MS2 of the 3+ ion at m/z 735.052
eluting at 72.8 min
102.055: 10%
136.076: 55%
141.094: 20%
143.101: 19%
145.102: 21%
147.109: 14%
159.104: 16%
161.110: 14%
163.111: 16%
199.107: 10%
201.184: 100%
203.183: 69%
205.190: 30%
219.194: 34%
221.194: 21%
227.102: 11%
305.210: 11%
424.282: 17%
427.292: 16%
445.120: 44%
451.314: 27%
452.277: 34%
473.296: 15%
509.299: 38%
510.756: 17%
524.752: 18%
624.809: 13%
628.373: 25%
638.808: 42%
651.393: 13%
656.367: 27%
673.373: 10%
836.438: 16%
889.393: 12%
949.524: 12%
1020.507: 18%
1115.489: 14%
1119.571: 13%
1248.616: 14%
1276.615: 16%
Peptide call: [iTRAQ8plex]-FGFPEGSVELYAEK[iTRAQ8plex] with a sodium ion in place of a proton (+21.982 Da); the site is not settled
Probability: 0.40
Measured neutral mass: 2202.134 Da
Identified fragments:
imm(Y): 136.076
b2: 509.299
b1: 452.277
y1: 451.314
b3: 656.367
a3: 628.373
a1: 424.282
b9: 1276.615
a9: 1248.616
y3: 651.393
tag ion: 305.210
imm(E): 102.055

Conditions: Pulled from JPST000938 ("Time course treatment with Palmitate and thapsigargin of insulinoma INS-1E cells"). Sample species: Rattus rattus. Sample conditions: material: INS-1E insulinoma cells; strain: INS-1E. The digestion used trypsin. The mass spectrometer used was LTQ Orbitrap Velos, with HCD as the fragmentation method.